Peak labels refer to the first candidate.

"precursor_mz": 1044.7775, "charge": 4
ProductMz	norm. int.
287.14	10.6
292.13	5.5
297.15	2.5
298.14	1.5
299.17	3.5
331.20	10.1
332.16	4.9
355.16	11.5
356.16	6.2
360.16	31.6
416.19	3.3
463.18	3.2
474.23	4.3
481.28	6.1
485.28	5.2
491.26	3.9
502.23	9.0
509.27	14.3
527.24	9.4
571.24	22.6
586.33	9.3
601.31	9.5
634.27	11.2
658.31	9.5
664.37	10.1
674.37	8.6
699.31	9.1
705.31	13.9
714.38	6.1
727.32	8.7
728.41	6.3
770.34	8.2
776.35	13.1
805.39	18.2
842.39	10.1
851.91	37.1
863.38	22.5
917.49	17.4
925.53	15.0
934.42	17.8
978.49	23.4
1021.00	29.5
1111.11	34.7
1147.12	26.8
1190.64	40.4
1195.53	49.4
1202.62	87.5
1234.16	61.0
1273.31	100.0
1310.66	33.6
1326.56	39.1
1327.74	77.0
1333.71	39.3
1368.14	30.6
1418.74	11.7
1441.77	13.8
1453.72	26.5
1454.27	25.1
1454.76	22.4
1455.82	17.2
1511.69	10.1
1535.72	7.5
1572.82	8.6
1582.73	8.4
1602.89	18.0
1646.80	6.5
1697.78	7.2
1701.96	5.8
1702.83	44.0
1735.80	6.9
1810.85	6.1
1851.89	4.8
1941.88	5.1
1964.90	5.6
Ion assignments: y11 1327.74, y11²⁺ 664.37, y12 +K 1455.82, y12²⁺ 728.41, y13 +F 1602.89, y14 +V 1701.96, y19²⁺ 1111.11, b3 +VME 360.16, b14 1511.69, b15 +A 1582.73, y34-NH3²⁺ 1851.89, b18-NH3²⁺ 934.42, a3 332.16
First choice: VMEPDPYSDHVAAVAQSSAGSDLFVFKPSEPRPLYIQK (0.60)
Observed mass: 4175.081 Da

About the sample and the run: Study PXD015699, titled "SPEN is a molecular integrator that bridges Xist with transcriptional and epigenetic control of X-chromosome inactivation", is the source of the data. The biological source of the sample is Mus musculus. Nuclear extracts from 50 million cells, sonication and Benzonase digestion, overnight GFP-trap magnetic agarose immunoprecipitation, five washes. Recorded for this sample: material: nuclear extract; extract: GFP-trap immunoprecipitate. Protease: trypsin. The instrument in this experiment was Q Exactive HF-X; ions were fragmented by HCD.